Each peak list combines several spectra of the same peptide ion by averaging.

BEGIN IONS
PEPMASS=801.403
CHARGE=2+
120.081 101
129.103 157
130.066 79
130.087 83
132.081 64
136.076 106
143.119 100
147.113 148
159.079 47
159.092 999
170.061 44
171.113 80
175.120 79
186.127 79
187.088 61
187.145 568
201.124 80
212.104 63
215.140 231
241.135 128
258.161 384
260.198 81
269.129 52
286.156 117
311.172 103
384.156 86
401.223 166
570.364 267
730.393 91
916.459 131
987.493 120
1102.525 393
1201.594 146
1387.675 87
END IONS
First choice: TIWVDADAC[Carbamidomethyl]PNVIK
ID confidence: secure, 99%
Intensity explained: 79% | Bond coverage: 9 of 13 | Protein match: UPF0178 protein YaiI (yaiI, P0A8D3) | Position in protein: 2-15 | Order taken from the database: T1-I2, D7-A8, P10-V12
Ion assignments: 147.113 [y1] | 260.198 [y2] | 570.364 [y5] | 730.393 [y6] | 916.459 [y8] | 987.493 [y9] | 1102.525 [y10] | 1201.594 [y11] | 1387.675 [y12] | 215.140 [b2] | 401.223 [b3] | 129.103 [y1-18] | 130.087 [y1-17] | 187.145 [a2] | 212.104 [PN internal] | 258.161 [WV-28 internal] | 286.156 [WV internal] | 311.172 [PNV internal] | 159.092 [Imm-W]

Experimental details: Organism(s): Escherichia coli. For these spectra the fragmentation method was HCD.